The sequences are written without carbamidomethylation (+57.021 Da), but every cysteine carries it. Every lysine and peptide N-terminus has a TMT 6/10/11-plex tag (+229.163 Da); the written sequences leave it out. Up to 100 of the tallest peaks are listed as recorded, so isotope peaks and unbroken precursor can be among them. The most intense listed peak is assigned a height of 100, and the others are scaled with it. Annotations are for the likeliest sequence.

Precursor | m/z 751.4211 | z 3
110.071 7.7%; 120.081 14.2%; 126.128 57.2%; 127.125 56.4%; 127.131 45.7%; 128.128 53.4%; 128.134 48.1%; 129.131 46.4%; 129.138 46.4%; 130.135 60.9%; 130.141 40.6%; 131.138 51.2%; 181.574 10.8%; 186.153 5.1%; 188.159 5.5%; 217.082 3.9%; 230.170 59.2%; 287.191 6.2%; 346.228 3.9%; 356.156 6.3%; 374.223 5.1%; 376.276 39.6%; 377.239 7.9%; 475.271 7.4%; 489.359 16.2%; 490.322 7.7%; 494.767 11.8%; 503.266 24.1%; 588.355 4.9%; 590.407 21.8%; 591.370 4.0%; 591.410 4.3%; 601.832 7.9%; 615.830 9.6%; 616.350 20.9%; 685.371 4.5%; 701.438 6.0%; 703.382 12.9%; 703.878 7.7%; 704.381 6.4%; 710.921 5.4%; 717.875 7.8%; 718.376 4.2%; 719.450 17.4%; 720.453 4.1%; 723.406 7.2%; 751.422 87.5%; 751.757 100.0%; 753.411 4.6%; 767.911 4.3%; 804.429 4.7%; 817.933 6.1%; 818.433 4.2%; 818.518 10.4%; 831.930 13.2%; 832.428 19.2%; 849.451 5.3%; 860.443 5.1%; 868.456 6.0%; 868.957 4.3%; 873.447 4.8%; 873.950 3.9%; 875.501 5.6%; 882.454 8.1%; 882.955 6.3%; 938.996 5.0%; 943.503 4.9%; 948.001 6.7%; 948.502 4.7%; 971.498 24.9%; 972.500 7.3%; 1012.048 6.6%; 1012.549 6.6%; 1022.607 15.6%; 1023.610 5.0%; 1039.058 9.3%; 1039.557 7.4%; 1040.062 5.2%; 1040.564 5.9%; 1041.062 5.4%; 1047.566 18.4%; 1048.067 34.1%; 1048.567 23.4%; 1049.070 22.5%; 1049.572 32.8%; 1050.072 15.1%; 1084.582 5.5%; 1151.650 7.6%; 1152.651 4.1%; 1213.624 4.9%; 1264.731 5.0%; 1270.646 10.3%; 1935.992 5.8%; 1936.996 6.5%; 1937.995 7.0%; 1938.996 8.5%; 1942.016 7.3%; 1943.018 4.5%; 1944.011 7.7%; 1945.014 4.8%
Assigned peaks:
m/z 376.276: y1 +K
m/z 489.359: y2 +L
m/z 590.407: y3 +T
m/z 719.450: y4 +E
m/z 818.518: y5 +V
m/z 1022.607: y7 +GF
m/z 1151.650: y8 +E
m/z 1264.731: y9 +I
m/z 710.921: y10++ +R
m/z 875.501: y13++ +LSE
m/z 287.191: b1 +G
m/z 374.223: b2 +S
m/z 503.266: b3 +E
m/z 616.350: b4 +L
m/z 703.382: b5 +S
m/z 832.428: b6 +E
m/z 494.767: b7++ +R
m/z 615.830: b9++ +IE
m/z 717.875: b11++ +GF
m/z 831.930: b13++ +VE
m/z 882.454: b14++ +T
m/z 938.996: b15++ +L
m/z 701.438: y4-H2O
m/z 685.371: b5-H2O
m/z 971.498: b7-NH3
m/z 1084.582: b8-NH3
m/z 1213.624: b9-NH3
m/z 1270.646: b10-NH3
m/z 873.447: b14-H2O++
m/z 346.228: a2
m/z 475.271: a3
m/z 588.355: a4
m/z 804.429: a6
m/z 751.422: prec+++
m/z 217.082: int. SE
m/z 120.081: Imm-F
m/z 230.170: tag ion
m/z 126.128: reporter ion
m/z 127.125: reporter ion
m/z 127.131: reporter ion
m/z 128.128: reporter ion
m/z 128.134: reporter ion
m/z 129.131: reporter ion
m/z 129.138: reporter ion
m/z 130.135: reporter ion
m/z 130.141: reporter ion
m/z 131.138: reporter ion
m/z 591.410: y3 M+1
m/z 704.381: b5 M+1
m/z 718.376: b11++ M+1
m/z 720.453: y4 M+1
m/z 751.757: prec+++ M+1
m/z 873.950: b14-H2O++ M+1
m/z 882.955: b14++ M+1
m/z 972.500: b7-NH3 M+1
m/z 1023.610: y7 M+1
m/z 1152.651: y8 M+1
Putative IDs:
1. GSELSERIEGFVETLK 99%
PTMs: only the fixed ones; Monoisotopic mass: 2251.2466 Da; Precursor error: -2.3 ppm; Share of listed intensity explained: 76%; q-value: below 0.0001

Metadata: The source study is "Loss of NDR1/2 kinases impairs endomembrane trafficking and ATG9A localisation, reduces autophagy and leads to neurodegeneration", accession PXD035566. The specimen is from Mus musculus. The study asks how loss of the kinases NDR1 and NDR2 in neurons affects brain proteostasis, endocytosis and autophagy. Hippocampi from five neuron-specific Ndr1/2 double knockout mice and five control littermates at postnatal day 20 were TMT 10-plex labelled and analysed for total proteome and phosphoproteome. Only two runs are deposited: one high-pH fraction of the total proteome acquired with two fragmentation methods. Experimental condition: strain: C57BL/6J background; material: hippocampus; time: postnatal day 20; extract: total proteome (phospho-enrichment flow-through), high-pH reversed-phase fraction; tmt mix: 5 control and 5 Ndr1/2 double knockout hippocampi; fraction: high-pH fraction 4. The enzyme used for digestion was trypsin. Tandem mass spectra were obtained on Orbitrap Eclipse by means of HCD fragmentation.